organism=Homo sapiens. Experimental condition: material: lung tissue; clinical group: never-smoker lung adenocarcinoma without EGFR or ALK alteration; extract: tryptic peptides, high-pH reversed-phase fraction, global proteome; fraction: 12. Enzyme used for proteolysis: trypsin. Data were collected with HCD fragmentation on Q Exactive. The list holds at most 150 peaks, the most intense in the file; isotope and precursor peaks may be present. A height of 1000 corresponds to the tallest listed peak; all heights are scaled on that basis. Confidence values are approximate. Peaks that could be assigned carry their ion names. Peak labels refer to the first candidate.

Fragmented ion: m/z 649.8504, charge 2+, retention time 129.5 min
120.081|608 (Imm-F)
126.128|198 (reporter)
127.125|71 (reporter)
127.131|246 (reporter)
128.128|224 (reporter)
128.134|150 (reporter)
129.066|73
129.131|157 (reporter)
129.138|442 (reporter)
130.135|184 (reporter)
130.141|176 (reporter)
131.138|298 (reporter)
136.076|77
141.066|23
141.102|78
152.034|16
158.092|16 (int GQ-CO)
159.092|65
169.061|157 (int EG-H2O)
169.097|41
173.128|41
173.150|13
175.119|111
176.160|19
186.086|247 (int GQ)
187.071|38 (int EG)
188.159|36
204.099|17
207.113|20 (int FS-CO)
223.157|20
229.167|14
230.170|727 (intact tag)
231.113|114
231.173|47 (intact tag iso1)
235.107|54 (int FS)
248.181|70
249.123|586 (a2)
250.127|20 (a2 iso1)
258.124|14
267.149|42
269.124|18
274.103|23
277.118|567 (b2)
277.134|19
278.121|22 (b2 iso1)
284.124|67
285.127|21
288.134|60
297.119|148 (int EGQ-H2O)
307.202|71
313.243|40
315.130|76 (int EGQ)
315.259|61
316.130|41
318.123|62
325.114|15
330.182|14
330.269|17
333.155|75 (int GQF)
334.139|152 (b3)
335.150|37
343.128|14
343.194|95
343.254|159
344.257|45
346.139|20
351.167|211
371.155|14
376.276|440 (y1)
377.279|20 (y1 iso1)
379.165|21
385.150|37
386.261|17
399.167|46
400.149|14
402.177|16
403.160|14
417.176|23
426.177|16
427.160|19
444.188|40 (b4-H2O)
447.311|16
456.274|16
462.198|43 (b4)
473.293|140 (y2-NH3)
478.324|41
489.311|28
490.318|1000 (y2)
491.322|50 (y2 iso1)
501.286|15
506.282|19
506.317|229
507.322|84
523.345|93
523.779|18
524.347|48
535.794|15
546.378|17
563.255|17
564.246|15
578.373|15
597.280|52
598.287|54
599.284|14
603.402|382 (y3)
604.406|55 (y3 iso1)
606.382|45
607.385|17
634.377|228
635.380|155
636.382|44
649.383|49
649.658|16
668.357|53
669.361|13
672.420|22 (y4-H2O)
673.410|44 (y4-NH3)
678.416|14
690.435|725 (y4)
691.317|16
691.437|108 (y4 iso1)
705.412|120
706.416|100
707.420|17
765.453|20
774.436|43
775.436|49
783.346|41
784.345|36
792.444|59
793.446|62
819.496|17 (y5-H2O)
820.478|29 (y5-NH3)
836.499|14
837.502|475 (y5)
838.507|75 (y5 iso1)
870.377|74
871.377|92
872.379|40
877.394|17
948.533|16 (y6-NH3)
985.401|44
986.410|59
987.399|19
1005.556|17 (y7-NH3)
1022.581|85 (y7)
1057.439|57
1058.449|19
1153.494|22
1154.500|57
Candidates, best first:
  FEGQFSINK(+229.16) (prob. 0.99)
Mods: a TMT 6/10/11-plex tag on K9; Bond coverage: 7 of 8; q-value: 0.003; From protein: Endoplasmic reticulum-Golgi intermediate compartment protein 1 (ERGIC1, Q969X5); Residues whose order the peaks leave open: F1-E2